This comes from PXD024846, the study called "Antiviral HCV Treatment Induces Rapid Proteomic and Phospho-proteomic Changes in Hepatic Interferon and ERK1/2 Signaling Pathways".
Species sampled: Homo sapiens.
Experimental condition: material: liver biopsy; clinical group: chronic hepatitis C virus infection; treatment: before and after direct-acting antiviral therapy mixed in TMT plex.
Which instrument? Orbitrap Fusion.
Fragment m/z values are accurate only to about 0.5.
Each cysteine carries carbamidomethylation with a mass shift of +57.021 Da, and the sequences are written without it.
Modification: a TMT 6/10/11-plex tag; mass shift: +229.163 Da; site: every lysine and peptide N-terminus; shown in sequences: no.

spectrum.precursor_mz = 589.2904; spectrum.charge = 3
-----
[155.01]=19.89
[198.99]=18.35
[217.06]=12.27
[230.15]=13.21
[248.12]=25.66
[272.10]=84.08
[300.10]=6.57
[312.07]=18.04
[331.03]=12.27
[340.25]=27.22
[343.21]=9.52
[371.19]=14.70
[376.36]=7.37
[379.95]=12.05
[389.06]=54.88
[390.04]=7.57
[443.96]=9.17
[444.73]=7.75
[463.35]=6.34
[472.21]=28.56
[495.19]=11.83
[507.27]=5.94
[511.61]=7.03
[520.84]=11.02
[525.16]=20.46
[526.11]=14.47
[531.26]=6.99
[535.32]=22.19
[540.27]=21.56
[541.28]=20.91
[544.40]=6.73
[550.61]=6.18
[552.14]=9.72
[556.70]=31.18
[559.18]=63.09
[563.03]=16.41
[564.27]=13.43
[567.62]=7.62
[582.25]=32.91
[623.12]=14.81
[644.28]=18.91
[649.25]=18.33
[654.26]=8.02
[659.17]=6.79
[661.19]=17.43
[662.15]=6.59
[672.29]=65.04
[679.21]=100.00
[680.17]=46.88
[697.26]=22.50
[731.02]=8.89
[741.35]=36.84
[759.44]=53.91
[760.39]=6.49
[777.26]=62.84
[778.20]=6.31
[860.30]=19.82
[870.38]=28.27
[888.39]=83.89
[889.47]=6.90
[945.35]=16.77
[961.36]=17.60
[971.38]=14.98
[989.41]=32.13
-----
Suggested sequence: LESLSETPGPSS[+79.9663]PR (good, 95%); LESLSETPGPS[+79.9663]SPR (speculative, 5%)
The site of the modification is ambiguous.
Monoisotopic mass: 1764.8498 Da | Precursor error: -0.2 ppm | Share of listed intensity explained: 66% | Bonds covered: 11 of 13 | Protein's organism: Homo sapiens | Neutral mass: 1764.849 Da | Residues the ladder does not order: S11-S12, P13-R14
Matched peaks for the leading candidate: y2 (272.10); y5^2 (312.07); y7-H3PO4^2 (340.25); b1 (343.21); y7^2 (389.06); b2 (472.21); b7^2 or y9-H2O^2 (495.19); y5-H3PO4 (525.16); y4 (526.11); a3 (531.26); p-H3PO4^3 (556.70); b3 (559.18); y6-H3PO4 (582.25); y5 (623.12); b4-H2O (654.26); b4 (672.29); y7-H3PO4 (679.21); y6 (680.17); b5-H2O (741.35); b5 (759.44); b5 iso1 (760.39); y7 (777.26); y7 iso1 (778.20); b6-H2O (870.38); b6 (888.39); b6 iso1 (889.47); b7 (989.41)